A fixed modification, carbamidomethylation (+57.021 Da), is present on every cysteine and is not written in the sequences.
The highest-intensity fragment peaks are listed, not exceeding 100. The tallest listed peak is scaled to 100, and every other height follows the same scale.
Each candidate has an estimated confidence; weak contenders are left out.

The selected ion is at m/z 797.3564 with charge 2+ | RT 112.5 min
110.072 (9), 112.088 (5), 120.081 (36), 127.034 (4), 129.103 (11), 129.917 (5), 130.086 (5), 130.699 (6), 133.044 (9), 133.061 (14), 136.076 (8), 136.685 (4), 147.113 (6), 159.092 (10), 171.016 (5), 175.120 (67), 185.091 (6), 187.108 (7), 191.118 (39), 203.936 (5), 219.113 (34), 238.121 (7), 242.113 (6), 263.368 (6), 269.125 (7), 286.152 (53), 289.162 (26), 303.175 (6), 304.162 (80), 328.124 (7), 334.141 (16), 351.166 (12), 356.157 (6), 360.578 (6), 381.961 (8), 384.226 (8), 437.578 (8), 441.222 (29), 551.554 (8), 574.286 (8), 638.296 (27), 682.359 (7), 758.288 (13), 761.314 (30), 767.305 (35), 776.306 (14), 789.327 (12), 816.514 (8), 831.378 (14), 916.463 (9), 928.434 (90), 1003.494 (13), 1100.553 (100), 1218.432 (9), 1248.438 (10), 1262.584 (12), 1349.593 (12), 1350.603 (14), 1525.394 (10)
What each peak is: 175.12 y1 +R | 304.16 y2 +E | 441.22 y3 +H | 682.36 y5 +QI | 916.46 y7 +SF | 1003.49 y8 +S | 1100.55 y9 +P | 219.11 b2 +AF | 334.14 b3 +D | 286.15 y2-H2O | 191.12 a2 | 185.09 internal-PS | 110.07 imm. H | 112.09 imm. R-NH3 | 120.08 imm. F | 133.04 imm. C(cam)
Likeliest peptide: AFDCPSSFQIHER
Match confidence: 0.90
Calculated monoisotopic mass: 1592.7042 Da; Cleavages seen: 9 of 12; Stretches of unproven order: A1-F2, S7-F8, Q9-I10

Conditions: organism=Homo sapiens. Recorded for this sample: strain: HEK293T; material: cells; method: Q Exactive, data-dependent MS/MS. The digestion used trypsin. Fragmentation mode: HCD.